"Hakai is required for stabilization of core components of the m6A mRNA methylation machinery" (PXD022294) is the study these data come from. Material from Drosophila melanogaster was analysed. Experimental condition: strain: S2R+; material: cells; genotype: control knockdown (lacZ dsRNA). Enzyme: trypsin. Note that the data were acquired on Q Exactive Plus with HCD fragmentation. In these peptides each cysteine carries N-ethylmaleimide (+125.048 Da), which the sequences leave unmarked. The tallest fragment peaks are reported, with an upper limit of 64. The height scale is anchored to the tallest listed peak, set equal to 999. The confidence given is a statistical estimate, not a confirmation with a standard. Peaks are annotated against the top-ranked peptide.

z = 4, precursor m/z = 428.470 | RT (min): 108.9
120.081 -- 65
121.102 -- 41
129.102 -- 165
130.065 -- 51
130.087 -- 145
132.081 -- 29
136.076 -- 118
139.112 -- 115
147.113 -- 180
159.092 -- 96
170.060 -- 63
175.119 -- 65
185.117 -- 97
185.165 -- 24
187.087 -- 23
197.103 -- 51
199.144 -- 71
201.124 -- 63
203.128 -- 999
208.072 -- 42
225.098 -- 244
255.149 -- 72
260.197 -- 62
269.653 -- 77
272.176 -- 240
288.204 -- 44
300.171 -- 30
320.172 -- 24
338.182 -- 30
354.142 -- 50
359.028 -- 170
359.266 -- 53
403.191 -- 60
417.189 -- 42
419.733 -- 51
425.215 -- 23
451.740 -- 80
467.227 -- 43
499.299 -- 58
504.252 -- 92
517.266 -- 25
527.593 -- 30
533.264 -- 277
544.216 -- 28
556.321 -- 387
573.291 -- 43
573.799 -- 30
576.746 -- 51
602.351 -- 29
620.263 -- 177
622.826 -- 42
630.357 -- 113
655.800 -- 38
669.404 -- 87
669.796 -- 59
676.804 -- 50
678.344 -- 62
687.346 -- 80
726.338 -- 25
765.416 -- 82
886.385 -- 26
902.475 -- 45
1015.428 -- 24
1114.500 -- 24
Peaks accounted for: y1 at 147.11 | y2 at 260.20 | y3 at 359.27 | y5 at 602.35 | y6 at 765.42 | y7 at 902.48 | y7²⁺ at 451.74 | y9²⁺ at 573.29 | y10²⁺ at 622.83 | y11²⁺ at 687.35 | y12³⁺ at 504.25 | y13³⁺ at 533.26 | b2 at 201.12 | b3 at 338.18 | b4 at 467.23 | b11²⁺ at 676.80 | b12²⁺ at 726.34 | y1-H2O at 129.10 | y1-NH3 at 130.09 | y11-H2O²⁺ at 678.34 | b3-H2O at 320.17 | int SHE at 354.14 | int HYQD at 544.22 | Y immonium at 136.08 | W immonium at 159.09
Possible sequences:
1) LSHEVGWHYQDVIK | 99%
Chemical formula: C79H115N21O22
Theoretical neutral mass: 1709.8526 Da
Source protein: Large ribosomal subunit protein uL13 (RpL13A, Q9VNE9)
Organism: Drosophila melanogaster